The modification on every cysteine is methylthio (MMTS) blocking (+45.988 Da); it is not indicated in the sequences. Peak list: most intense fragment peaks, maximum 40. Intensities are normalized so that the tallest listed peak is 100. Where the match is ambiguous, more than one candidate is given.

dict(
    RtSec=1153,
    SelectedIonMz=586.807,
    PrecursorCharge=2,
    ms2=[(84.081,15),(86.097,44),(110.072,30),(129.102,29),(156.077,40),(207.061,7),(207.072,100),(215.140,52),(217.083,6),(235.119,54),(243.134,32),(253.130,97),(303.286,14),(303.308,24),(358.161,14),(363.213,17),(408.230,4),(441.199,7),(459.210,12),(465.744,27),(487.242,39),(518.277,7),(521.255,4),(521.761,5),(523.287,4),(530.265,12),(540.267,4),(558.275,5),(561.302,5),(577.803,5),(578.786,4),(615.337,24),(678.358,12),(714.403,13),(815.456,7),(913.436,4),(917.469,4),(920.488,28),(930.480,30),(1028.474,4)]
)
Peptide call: LEDTVKPHPH 99%
Modifications: none
Formula: C52H81N15O16
Calculated monoisotopic mass: 1171.5986 Da
Share of listed intensity explained: 74%
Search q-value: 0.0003
From protein: Unconventional myosin-Ic (Myo1c, Q9WTI7)
Taxon: Mus musculus
Observed mass: 1171.599 Da
Termini: one end was not made by the enzyme
Residues the ladder does not order: P7-H8
Peak labels:
y1 156.077
y2 253.130
y4 487.242
y5 615.337
y6 714.403
y7 815.456
y7^2+ 408.230
y8 930.480
y8^2+ 465.744
y9^2+ 530.265
b2 243.134
b3 358.161
b4 459.210
b5 558.275
b8 920.488
y2-18 235.119
y9-18^2+ 521.255
b4-18 441.199
b5-18 540.267
a2 215.140
prec-18^2+ 577.803
int(DT) 217.083
int(KPH) 363.213
Imm-K-17 84.081
Imm-L/I 86.097
Imm-H 110.072
y9-18^2+ isotope 521.761

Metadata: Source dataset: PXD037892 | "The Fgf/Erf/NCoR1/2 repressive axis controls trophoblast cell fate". The analysed material came from Mus musculus. The sample: strain: TSGFP trophoblast stem cell line; material: trophoblast stem cells; genotype: Tbl1x-3xFlag overexpression; treatment: PD0325901; dose: 3 µM; extract: anti-FLAG co-immunoprecipitation of nuclear extract, on-bead digest; method: Q Exactive HF. Digestion enzyme: trypsin. Peptide fragmentation: HCD.